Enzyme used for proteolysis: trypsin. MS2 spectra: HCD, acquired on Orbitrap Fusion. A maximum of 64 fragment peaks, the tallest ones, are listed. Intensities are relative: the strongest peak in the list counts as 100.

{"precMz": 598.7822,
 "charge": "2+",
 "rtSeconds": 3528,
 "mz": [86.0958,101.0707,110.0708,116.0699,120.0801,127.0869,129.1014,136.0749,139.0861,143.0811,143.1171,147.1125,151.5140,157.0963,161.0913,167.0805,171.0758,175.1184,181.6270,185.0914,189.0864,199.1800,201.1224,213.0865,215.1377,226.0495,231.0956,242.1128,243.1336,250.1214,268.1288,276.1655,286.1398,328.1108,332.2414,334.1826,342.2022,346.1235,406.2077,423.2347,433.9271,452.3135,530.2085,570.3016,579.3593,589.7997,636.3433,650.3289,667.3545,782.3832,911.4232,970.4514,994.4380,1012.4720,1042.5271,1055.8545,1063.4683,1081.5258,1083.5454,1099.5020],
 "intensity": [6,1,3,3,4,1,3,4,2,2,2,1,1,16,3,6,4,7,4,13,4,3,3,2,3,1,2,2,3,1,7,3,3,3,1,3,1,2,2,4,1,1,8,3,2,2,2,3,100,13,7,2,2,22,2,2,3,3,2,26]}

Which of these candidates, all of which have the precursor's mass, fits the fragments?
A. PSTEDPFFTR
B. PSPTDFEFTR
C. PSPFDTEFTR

A, peptide PSTEDPFFTR. b and y ion matches: 13 for A, 6 for B and 6 for C.

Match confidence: confident
Peak labels: 120.0801 is Imm-F; 157.0963 is a2; 161.0913 is int ST-CO; 167.0805 is b2-H2O; 171.0758 is int ST-H2O; 175.1184 is y1; 185.0914 is b2; 189.0864 is int ST; 213.0865 is int DP; 231.0956 is int TE; 268.1288 is b3-H2O; 276.1655 is y2; 286.1398 is b3; 328.1108 is int TED-H2O; 334.1826 is y5^2; 346.1235 is int TED; 406.2077 is y3-NH3; 423.2347 is y3; 530.2085 is b5; 570.3016 is y4; 650.3289 is y5-NH3; 667.3545 is y5; 782.3832 is y6; 911.4232 is y7; 1012.4720 is y8; 1099.5020 is y9